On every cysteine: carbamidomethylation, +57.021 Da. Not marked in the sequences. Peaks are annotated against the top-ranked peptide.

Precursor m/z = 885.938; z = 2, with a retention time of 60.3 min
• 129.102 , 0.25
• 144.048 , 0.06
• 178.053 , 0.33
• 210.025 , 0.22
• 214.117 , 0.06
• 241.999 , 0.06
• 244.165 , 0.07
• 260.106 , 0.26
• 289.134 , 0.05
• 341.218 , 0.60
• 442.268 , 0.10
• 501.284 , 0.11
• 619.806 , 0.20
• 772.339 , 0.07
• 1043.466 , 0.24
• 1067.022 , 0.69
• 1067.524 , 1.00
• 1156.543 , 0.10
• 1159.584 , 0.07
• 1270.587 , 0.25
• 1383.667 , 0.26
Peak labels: 129.102 = y1-H2O | 244.165 = y2 | 260.106 = b2 | 341.218 = y3 | 442.268 = y4 | 501.284 = b4 | 1043.466 = y9 | 1156.543 = y10 | 1270.587 = y11 | 1383.667 = y12
Likeliest peptide: VCKLNIDENQDTPPK [high]
Modified residues: only the fixed ones | Molecular formula: C74H123N21O27S | Theoretical neutral mass: 1769.8618 Da | Matched intensity: 44% | Bond coverage: 8 of 14 | From protein: Thioredoxin (trxA, Q9X2T1) | Protein positions: 56-70 | Species: Pseudomonas aeruginosa | Precursor neutral mass: 1769.861 Da | Residues the ladder does not order: V1-C2, D7-D11, P14-K15

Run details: Sample organism: Pseudomonas aeruginosa PAO1. The sample: strain: PAO1; material: cell lysate; medium: iron-starvation medium. The proteins underwent trypsin digestion. Spectra were acquired on Q Exactive.